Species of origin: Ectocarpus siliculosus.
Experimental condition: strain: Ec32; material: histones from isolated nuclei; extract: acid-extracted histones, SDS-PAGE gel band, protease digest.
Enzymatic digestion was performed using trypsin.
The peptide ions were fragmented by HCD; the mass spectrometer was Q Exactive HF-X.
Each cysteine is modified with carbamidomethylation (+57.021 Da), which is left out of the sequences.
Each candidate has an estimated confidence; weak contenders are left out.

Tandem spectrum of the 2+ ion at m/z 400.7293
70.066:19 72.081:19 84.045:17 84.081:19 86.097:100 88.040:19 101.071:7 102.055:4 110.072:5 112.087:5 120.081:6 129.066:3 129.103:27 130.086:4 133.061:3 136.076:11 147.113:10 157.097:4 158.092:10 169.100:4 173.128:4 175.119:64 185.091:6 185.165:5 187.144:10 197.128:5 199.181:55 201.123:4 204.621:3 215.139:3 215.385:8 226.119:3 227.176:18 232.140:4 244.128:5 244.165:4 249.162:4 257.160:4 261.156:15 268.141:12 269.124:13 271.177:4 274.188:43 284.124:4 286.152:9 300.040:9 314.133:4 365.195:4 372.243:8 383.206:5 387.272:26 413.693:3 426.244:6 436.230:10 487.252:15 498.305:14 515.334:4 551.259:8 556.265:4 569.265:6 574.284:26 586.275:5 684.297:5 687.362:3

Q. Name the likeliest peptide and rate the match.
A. LLSPENK, 98%

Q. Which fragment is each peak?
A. 86.097 (imm(L/I)); 199.181 (a2); 129.103 (y1-H2O); 574.284 (y5); 84.081 (imm(K-NH3)); 70.066 (imm(P)); 227.176 (b2); 84.045 (imm(E-H2O)); 487.252 (y4); 261.156 (y2); 147.113 (y1); 244.128 (y4 2+); 314.133 (internal SPE); 102.055 (imm(E)); 130.086 (y1-NH3); 687.362 (y6)
Probably mixed in: ERPADDQLVR, 3+, precursor 400.21. Ions: 175.119 (y1); 274.188 (y2); 286.152 (b2); 383.206 (b3); 387.272 (y3); 515.334 (y4); 569.265 (b5); 684.297 (b6)